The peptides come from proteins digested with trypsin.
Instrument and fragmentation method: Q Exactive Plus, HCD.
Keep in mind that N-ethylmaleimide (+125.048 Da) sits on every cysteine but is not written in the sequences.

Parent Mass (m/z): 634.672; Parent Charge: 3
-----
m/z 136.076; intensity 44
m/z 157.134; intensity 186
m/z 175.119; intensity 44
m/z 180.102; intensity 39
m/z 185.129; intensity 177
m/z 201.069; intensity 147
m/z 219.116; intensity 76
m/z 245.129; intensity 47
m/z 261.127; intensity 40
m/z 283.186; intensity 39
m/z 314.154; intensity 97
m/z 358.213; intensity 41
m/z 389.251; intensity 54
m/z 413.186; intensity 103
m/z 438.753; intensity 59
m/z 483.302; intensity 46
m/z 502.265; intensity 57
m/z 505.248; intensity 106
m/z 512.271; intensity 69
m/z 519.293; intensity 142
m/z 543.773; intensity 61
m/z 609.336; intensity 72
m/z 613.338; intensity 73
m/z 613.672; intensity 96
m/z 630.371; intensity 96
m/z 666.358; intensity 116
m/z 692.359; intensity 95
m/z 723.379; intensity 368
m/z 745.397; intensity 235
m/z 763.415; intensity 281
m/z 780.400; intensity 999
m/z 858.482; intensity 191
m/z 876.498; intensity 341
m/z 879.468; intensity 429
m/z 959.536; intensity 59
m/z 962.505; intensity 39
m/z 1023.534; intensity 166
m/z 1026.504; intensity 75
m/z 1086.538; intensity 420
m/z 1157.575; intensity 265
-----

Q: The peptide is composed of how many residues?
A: Residues: 17.

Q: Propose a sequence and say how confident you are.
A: KYNLPFLM[+15.9949]VGGGGYTIR (prob. 0.99)

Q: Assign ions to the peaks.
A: 175.119 (y1), 389.251 (y3), 609.336 (y5), 666.358 (y6), 723.379 (y7), 780.400 (y8), 879.468 (y9), 1026.504 (y10), 692.359 (y13(2+)), 519.293 (b4), 763.415 (b6), 876.498 (b7), 438.753 (b7(2+)), 1023.534 (b8), 512.271 (b8(2+)), 962.505 (y10-CH4SO), 505.248 (y10-NH3(2+)), 502.265 (b4-NH3), 745.397 (b6-H2O), 858.482 (b7-H2O), 959.536 (b8-CH4SO), 613.338 (p-CH4SO(3+)), 245.129 (int PF), 261.127 (int LM[+15.9949]), 358.213 (int LPF), 136.076 (immonium Y), 613.672 (p-CH4SO(3+)+i)